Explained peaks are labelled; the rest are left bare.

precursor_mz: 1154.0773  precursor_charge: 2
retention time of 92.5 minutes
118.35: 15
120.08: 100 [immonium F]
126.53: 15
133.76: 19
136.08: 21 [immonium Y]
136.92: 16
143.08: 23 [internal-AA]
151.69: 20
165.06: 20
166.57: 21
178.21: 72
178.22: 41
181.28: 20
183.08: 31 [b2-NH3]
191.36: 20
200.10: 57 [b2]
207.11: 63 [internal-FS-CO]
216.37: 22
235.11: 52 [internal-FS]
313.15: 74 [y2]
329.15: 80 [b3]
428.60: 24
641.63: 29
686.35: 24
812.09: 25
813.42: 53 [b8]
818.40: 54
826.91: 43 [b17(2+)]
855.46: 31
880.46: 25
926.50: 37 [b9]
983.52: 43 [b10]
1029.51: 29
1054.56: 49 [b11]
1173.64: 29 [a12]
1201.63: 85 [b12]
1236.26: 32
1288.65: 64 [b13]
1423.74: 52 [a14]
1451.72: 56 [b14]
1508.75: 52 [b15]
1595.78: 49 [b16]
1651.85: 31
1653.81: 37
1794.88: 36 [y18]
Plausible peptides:
- AQELAGSRIGAFSYGSGLAASFF (prob. 0.99)
Chemical formula: C105H155N27O32
Precursor mass error: +3.0 ppm
Share of listed intensity explained: 64%
Bond coverage: 14 of 22
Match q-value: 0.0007
From protein: Hydroxymethylglutaryl-CoA synthase, mitochondrial (HMGCS2, P54868)
Location: 399-421
Neutral mass: 2306.140 Da
Residues the ladder does not order: A1-Q2, L4-A5, G6-R8, L18-S21

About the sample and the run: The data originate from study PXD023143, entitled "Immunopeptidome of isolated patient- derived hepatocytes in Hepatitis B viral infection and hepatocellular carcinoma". Material from Homo sapiens was analysed. Conditions of this sample: extract: HLA-I bound peptides (immunoprecipitation). Protease treatment was omitted before the peptides were measured. Measured on Orbitrap Fusion Lumos (HCD).